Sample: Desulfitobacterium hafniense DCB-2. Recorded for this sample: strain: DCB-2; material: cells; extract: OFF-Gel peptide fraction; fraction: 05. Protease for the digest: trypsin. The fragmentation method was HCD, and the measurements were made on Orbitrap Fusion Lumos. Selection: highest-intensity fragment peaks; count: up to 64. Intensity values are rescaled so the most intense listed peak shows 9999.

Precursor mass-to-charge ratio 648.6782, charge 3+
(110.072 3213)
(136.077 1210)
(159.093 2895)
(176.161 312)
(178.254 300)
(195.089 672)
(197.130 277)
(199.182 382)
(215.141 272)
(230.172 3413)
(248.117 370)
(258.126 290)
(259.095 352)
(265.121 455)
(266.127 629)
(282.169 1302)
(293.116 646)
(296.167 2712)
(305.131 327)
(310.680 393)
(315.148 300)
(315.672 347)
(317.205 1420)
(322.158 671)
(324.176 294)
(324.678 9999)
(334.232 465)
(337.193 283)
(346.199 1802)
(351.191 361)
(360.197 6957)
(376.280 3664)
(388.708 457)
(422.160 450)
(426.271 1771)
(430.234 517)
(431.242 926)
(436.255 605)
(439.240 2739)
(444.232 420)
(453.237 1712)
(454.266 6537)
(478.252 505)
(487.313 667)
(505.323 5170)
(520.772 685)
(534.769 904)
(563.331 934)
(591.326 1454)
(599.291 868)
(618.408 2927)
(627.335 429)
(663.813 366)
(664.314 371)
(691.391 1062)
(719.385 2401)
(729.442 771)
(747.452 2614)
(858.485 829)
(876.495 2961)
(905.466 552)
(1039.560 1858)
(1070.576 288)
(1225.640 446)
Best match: [TMT6plex]-SHHGAWYEEIEK[TMT6plex] 99%
PTMs: a TMT 6/10/11-plex tag on the N-terminus and a TMT 6/10/11-plex tag on K12
Theoretical neutral mass: 1942.9943 Da
Precursor mass error: +9.5 ppm
Share of listed intensity explained: 85%
Bond coverage: 11 of 11
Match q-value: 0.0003
Protein match: Formate dehydrogenase, gamma subunit (Dhaf_4269, B8FUK4)
Position in protein: 210-221
Stretches of unproven order: none
Matched peaks:
* 324.678 = b4^2+
* 360.197 = b5^2+
* 454.266 = b2
* 505.323 = y2
* 376.280 = y1
* 230.172 = cleaved tag
* 110.072 = imm(H)
* 876.495 = y5
* 618.408 = y3
* 159.093 = imm(W)
* 296.167 = b3^2+
* 747.452 = y4
* 719.385 = b5
* 1039.560 = y6
* 426.271 = a2
* 453.237 = b6^2+
* 591.326 = b3
* 317.205 = b1
* 136.077 = imm(Y)
* 691.391 = a5
* 563.331 = a3
* 534.769 = b7^2+
* 599.291 = b8^2+
* 858.485 = y5-H2O
* 729.442 = y4-H2O
* 195.089 = int HG
* 487.313 = y2-H2O
* 293.116 = int YE
* 266.127 = int HGA
* 436.255 = b2-H2O
* 905.466 = b6
* 430.234 = y5-NH3^2+
* 265.121 = int YE-CO
* 422.160 = int YEE
* 1225.640 = y7
* 444.232 = b6-H2O^2+
* 664.314 = b9^2+ 13C
* 663.813 = b9^2+
* 351.191 = b5-H2O^2+
* 259.095 = int EE
* 315.672 = b4-H2O^2+
* 315.148 = int GAW
* 258.126 = int AW